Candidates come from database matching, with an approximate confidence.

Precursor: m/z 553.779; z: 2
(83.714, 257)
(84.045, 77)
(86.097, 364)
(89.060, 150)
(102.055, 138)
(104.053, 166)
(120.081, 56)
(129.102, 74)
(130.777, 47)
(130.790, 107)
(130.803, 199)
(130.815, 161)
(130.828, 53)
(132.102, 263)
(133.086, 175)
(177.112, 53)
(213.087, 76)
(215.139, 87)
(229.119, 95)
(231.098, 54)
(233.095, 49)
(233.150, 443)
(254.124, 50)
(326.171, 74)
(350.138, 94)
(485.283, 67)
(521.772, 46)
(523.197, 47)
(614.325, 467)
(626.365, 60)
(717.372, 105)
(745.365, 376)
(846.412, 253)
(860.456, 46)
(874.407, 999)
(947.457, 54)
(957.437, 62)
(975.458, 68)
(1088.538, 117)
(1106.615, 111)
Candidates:
1. NRLTEMETL [99%]
Intensity explained: 67%; Cleavages seen: 5 of 8; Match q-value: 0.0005; From protein: Myosin-9 (MYH9, P35579); Taxon: Homo sapiens; Precursor neutral mass: 1105.543 Da; Residues whose order the peaks leave open: N1-T4
Labelled peaks: 84.045: immonium E-H2O, 86.097: immonium L/I, 102.055: immonium E, 104.053: immonium M, 132.102: y1, 213.087: int(TE-H2O), 215.139: y2-H2O, 231.098: int(TE), 233.150: y2, 254.124: b2-NH3, 485.283: b4, 614.325: b5, 717.372: a6, 745.365: b6, 846.412: a7, 874.407: b7, 947.457: a8, 957.437: b8-H2O, 975.458: b8

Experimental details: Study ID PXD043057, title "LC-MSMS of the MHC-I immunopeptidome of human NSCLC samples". Sample: Homo sapiens. Was there a digestion step? No, the peptides were measured without protease treatment. Instrument | orbitrap.